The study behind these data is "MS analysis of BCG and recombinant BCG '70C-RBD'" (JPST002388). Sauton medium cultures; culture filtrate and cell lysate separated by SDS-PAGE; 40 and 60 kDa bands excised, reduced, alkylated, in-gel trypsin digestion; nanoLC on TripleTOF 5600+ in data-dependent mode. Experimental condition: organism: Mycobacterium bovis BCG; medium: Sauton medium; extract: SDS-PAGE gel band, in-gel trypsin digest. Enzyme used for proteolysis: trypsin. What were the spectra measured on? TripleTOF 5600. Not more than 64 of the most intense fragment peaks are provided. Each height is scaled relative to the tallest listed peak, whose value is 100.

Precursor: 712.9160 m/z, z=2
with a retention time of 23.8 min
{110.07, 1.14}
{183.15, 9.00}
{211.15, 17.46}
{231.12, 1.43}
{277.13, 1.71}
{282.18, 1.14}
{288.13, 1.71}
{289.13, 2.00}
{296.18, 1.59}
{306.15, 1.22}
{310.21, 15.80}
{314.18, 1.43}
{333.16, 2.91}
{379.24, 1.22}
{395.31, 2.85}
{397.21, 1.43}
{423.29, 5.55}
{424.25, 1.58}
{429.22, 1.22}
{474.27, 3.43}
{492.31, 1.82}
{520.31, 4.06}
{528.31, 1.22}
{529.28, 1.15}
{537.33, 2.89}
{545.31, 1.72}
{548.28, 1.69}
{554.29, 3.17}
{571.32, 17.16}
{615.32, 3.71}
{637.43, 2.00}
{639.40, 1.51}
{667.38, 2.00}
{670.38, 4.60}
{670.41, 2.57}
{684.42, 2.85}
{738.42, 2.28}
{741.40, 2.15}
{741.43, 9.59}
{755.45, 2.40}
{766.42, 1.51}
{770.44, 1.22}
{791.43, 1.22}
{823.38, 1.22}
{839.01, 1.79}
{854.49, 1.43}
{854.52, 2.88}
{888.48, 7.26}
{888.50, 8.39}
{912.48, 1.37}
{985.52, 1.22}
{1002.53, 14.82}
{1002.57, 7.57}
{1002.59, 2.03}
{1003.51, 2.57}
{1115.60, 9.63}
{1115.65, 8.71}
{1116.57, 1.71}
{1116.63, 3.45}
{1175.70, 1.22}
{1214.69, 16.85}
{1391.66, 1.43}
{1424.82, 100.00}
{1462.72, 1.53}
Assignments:
y(4)	474.27
y(5) +P	571.32
y(6) +V	670.38
y(7) +A	741.43
y(8) +F	888.50
y(9) +N	1002.53
y(10) +I	1115.60
y(11) +V	1214.69
b(2) +PI	211.15
b(3) +V	310.21
b(4) +I	423.29
b(5) +N	537.33
b(6) +F	684.42
b(7) +A	755.45
b(8) +V	854.52
y(5)-NH3	554.29
y(9)-NH3	985.52
b(5)-NH3	520.31
b(6)-NH3	667.38
b(7)-NH3	738.42
a(2)	183.15
a(4)	395.31
prec	1424.82
int(PIA)	282.18
int(NFA)	333.16
int(PIAD)	397.21
Proposed sequence: PIVINFAVPIADR
Confidence: confident
Mods: none
Formula: C67H109N17O17
Mass error: -0.9 ppm
Intensity explained: 76%
Backbone bonds with an ion: 8 of 12
Residues the ladder does not order: P1-I2, I10-R13